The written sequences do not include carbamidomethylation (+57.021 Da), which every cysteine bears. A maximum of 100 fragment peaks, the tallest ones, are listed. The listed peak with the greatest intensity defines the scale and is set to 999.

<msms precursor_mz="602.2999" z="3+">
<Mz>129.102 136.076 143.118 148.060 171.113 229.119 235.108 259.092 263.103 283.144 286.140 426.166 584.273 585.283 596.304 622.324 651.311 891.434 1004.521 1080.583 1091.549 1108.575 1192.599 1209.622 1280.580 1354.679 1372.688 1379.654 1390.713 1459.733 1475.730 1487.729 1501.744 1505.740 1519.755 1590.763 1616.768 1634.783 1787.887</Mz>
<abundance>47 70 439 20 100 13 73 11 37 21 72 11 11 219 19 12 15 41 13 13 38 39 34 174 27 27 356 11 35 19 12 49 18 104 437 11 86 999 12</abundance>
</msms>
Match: GIDFYTSITRARFEE, 99%
Molecular formula: C81H121N21O26
Calculated monoisotopic mass: 1803.8792 Da
Share of listed intensity explained: 83%
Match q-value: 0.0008
Stretches of unproven order: G1-I2, S7-R10, A11-E14
Peak identities: 148.06 y1, 651.31 y5, 1108.58 y9, 1209.62 y10, 1372.69 y11, 1519.76 y12, 1634.78 y13, 171.11 b2, 286.14 b3, 259.09 y2-18, 891.43 y7-17, 1004.52 y8-17, 1091.55 y9-17, 1192.60 y10-17, 1354.68 y11-18, 1501.74 y12-18, 1616.77 y13-18, 143.12 a2, 229.12 internal ID, 235.11 internal DF-28, 263.10 internal DF, 426.17 internal DFY, 136.08 Y immonium

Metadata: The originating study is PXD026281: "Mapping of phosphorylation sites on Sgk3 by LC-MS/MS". The sample material stems from Homo sapiens. The study maps phosphorylation sites on recombinant human Sgk3 kinase purified from two expression hosts, insect Sf9 cells and human HEK 293T cells, to check stimulation loop, turn motif and hydrophobic motif phosphorylation. Each purified protein was digested with GluC and analysed by LC-MS/MS. Conditions of this sample: strain: HEK 293T cells (expression host); material: purified recombinant Sgk3 protein; extract: GluC digest. Proteolysis: Glu-C. Note that the instrument was Q Exactive. Where isotope peaks gave a fragment's charge, it was converted to its singly charged m/z.